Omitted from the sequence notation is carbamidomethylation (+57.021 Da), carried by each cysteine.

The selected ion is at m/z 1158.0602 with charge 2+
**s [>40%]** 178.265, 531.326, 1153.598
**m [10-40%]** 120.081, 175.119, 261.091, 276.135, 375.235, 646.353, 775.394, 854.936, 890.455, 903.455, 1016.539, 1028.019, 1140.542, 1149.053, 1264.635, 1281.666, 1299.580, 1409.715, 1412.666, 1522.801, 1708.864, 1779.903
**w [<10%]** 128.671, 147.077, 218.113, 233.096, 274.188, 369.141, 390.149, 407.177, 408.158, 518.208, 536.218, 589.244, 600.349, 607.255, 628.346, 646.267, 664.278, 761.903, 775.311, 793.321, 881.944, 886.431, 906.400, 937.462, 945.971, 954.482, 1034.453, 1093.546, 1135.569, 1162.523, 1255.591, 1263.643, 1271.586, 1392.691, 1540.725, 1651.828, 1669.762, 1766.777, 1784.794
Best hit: EMFQAGELQQHLQEN[Deamidated]GVTVR
Match probability: 99%
Formula: C98H155N29O34S | Calculated monoisotopic mass: 2314.1012 Da | Protein match: Glutaredoxin (grlA, Q2K7V2) | Protein's organism: Rhizobium etli
Annotated peaks: Imm-F at 120.081 | y1 at 175.119 | a2 at 233.096 | b2 at 261.091 | y2 at 274.188 | int(FQ) at 276.135 | y3 at 375.235 | b3-H2O at 390.149 | int(MFQ) at 407.177 | b3 at 408.158 | b4-H2O at 518.208 | y5 at 531.326 | b4 at 536.218 | b5-H2O at 589.244 | b5 at 607.255 | y6-H2O at 628.346 | b6-H2O at 646.267 | y6 at 646.353 | b6 at 664.278 | y13^2 at 761.903 | b7-H2O at 775.311 | y7 at 775.394 | b7 at 793.321 | y15^2 at 854.936 | y16-NH3^2 at 881.944 | y8-NH3 at 886.431 | y16^2 at 890.455 | y8 at 903.455 | b8 at 906.400 | y17-NH3^2 at 945.971 | y17^2 at 954.482 | y9 at 1016.539 | y18^2 at 1028.019 | y19^2 at 1093.546 | p-H2O^2 at 1149.053 | y10 at 1153.598 | b10 at 1162.523 | y11-H2O at 1263.643 | y11-NH3 at 1264.635 | a11 at 1271.586 | y11 at 1281.666 | b11 at 1299.580 | y12-NH3 at 1392.691 | y12 at 1409.715 | b12 at 1412.666 | y13 at 1522.801 | b13 at 1540.725 | b14 at 1669.762 | y15 at 1708.864 | b15-H2O at 1766.777 | y16 at 1779.903 | b15 at 1784.794

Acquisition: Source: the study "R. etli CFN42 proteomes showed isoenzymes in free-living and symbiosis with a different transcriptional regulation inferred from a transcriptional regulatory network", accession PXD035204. The sample was obtained from Rhizobium etli CFN 42. Experimental condition: strain: CFN42; material: free-living cells; setting: free-living culture; time: 6 h growth; medium: minimal medium with ammonium chloride and succinate. Protein cleavage by trypsin. Acquisition details: instrument LTQ, fragmentation HCD.